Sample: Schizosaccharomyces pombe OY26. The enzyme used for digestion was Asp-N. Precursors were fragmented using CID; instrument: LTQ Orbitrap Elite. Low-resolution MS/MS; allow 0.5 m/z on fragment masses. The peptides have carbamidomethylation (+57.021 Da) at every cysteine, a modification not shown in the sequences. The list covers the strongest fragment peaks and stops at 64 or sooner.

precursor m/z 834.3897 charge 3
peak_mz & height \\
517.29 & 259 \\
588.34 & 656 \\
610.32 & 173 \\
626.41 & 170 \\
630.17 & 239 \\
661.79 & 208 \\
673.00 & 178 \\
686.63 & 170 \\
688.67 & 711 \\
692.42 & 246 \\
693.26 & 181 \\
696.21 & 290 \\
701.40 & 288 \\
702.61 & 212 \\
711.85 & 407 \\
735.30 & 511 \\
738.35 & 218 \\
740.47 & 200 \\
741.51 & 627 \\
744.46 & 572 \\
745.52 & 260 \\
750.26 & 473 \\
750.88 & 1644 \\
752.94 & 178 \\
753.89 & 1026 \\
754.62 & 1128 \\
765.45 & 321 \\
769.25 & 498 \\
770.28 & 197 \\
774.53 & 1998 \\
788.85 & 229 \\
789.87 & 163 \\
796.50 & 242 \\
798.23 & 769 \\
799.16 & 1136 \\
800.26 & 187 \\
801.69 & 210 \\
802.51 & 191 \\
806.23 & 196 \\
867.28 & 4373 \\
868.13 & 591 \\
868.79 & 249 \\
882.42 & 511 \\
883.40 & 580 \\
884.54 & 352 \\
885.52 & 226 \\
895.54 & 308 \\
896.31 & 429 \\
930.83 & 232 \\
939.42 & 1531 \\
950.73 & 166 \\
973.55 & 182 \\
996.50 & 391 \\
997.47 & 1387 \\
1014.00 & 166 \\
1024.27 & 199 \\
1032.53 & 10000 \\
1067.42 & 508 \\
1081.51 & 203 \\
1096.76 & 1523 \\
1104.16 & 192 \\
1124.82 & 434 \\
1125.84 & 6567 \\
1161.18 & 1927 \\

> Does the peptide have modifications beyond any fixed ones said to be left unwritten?
No, none.

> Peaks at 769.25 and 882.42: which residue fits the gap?
Between the peaks lies a gap of 113.17, matching leucine or isoleucine (L/I), for which the residue mass is 113.08.

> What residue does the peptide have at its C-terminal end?
The residue is tyrosine (Y).

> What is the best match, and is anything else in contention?
DRSEFFTNVSHWIIGSDAWAY (99%)

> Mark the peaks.
753.89 = b12^2 | 769.25 = y7 | 770.28 = y7 13C | 867.28 = b14^2 | 882.42 = y8 | 883.40 = b7 | 884.54 = b7 13C | 895.54 = b15^2 | 939.42 = b16^2 | 996.50 = b17^2 | 997.47 = b8

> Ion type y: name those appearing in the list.
y7 and y8.

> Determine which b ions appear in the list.
b7, b8, b12, b14, b15, b16 and b17.